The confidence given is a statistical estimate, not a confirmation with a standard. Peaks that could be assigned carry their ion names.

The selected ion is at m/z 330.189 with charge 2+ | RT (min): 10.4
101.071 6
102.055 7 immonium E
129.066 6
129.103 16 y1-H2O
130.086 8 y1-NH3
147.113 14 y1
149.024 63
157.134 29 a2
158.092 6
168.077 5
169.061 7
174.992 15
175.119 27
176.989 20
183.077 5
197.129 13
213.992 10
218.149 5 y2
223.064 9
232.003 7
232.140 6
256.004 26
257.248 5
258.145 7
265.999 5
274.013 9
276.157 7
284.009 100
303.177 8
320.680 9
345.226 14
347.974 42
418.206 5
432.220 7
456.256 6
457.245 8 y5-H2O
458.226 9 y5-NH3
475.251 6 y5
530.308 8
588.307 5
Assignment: AIAGEAK (confidence 90%)
Mods: none | Formula: C28H50N8O10 | Calculated monoisotopic mass: 658.3650 Da | Matched intensity: 18% | Backbone bonds with an ion: 3 of 6 | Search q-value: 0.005 | From protein: ATP-dependent zinc metalloprotease FtsH (ftsH, Q9KU86) | Position in protein: 208-214 | Organism: Vibrio cholerae | Residues the ladder does not order: A1-I2, A3-E5

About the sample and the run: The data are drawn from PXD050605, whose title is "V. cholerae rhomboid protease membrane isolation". The sample was taken from Vibrio cholerae O1 biovar El Tor str. N16961. Experimental condition: strain: N16961; material: membrane fraction; fraction: gel band 10. Digestion: trypsin. The mass spectrometer was Orbitrap Fusion Lumos.